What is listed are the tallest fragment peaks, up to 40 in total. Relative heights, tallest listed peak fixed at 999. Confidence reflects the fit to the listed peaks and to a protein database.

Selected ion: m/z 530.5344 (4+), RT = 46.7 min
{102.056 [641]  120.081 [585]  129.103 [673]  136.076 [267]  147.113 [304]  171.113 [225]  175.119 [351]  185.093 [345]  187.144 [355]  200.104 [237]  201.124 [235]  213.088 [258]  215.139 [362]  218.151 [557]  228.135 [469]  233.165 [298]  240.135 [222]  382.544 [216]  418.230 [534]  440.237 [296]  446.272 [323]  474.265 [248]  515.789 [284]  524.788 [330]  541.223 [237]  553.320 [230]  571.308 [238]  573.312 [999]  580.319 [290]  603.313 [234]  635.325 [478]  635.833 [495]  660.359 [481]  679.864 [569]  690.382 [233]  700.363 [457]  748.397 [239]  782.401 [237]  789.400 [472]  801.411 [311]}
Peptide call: VQVEFVSANPTGSLHLGHAR (confident)
Modifications: none
Formula: C93H147N29O28
Monoisotopic mass: 2118.0970 Da
Bond coverage: 9 of 19
Protein match: Arginine--tRNA ligase (argS, A0ABT6TPU2)
Measured neutral mass: 2118.108 Da
Labelled peaks: [(175.12, "y1+"), (440.24, "y4+"), (553.32, "y5+"), (690.38, "y6+"), (474.27, "y9++"), (524.79, "y10++"), (573.31, "y11++"), (382.54, "y11+++"), (228.14, "b2+"), (603.31, "b5+"), (700.36, "y14-H2O++"), (102.06, "imm. E"), (120.08, "imm. F")]

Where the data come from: The sample is from Cohnella sp. Experimental condition: strain: 56 VKM B-36720; genome: JAZDQE000000000; material: culture supernatant (secretome); extract: in-gel tryptic digest. The proteins had been digested by trypsin. MS/MS on Q Exactive HF, fragmentation by HCD.